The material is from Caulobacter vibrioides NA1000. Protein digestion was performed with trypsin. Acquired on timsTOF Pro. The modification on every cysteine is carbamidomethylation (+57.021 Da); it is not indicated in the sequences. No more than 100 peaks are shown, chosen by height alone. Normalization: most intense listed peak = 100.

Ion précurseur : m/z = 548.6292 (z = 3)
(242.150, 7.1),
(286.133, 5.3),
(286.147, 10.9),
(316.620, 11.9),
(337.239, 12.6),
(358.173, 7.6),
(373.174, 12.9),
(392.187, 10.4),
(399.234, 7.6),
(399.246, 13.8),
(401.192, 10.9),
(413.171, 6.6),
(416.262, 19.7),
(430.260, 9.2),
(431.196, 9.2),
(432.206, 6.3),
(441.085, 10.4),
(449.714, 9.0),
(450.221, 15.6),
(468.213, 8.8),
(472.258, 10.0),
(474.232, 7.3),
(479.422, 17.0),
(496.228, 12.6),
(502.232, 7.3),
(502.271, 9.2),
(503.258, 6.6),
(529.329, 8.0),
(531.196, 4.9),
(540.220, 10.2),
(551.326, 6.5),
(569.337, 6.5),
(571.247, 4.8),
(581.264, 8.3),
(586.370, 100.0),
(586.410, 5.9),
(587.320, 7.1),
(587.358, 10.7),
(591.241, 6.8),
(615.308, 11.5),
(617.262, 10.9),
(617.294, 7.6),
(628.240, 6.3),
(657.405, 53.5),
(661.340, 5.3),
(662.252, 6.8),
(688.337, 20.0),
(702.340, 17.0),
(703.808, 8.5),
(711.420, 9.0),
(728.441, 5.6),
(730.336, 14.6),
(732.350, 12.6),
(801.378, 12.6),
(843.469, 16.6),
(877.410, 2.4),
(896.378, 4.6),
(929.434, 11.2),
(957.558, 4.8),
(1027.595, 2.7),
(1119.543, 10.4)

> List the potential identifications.
VSPFADAIDAAGLLQR
Estimated probability: 0.99
Other contenders: none close

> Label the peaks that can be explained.
416.262 y3+ | 586.370 y5+ | 657.405 y6+ | 728.441 y7+ | 843.469 y8+ | 1027.595 y10+ | 502.271 b5+ | 617.294 b6+ | 688.337 b7+ | 399.234 y3-NH3+ | 569.337 y5-NH3+ | 711.420 y7-NH3+ | 242.150 internal AGL | 431.196 internal PFAD | 502.232 internal PFADA

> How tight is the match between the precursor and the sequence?
The calculated value is m/z 548.6299, and the resulting error is -1.3 ppm.

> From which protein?
Biotin synthesis protein bioC (bioC, A0A0H3C6I4), residues 174 to 189.